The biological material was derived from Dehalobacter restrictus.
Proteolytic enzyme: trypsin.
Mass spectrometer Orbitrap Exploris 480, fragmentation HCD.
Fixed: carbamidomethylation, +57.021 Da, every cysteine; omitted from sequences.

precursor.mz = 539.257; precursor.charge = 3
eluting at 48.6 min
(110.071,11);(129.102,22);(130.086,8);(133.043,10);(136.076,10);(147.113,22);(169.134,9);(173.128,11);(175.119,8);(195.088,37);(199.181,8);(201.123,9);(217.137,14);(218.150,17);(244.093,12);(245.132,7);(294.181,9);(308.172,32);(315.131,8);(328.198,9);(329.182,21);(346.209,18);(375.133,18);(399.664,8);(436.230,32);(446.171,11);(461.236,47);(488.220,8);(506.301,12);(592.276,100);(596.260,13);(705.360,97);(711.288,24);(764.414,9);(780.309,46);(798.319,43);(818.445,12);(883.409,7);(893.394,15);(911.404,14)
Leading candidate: GHIQCDSIIMDQAK (confidence 99%)
PTMs: only the fixed ones
Elemental formula: C66H110N20O23S2
Share of listed intensity explained: 91%
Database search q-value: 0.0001
Protein: ABC transporter permease (GQ588_05130, A0A857DHV1)
Protein positions: 239-252
Measured neutral mass: 1614.749 Da
Residues the ladder does not order: G1-H2
Fragment assignments:
110.07	immonium H
129.10	y1-H2O
130.09	y1-NH3
133.04	immonium C(cam)
147.11	y1
195.09	b2
201.12	y2-NH3
217.14	int IM-CO
218.15	y2
244.09	int DQ
245.13	int IM
308.17	b3
315.13	int DQA
328.20	y3-H2O
329.18	y3-NH3
346.21	y3
375.13	int MDQ
399.66	b7(2+)
436.23	b4
446.17	int MDQA
461.24	y4
488.22	int IMDQ
592.28	y5
596.26	b5
705.36	y6
711.29	b6
780.31	b7-H2O
798.32	b7
818.45	y7
883.41	a8
893.39	b8-H2O
911.40	b8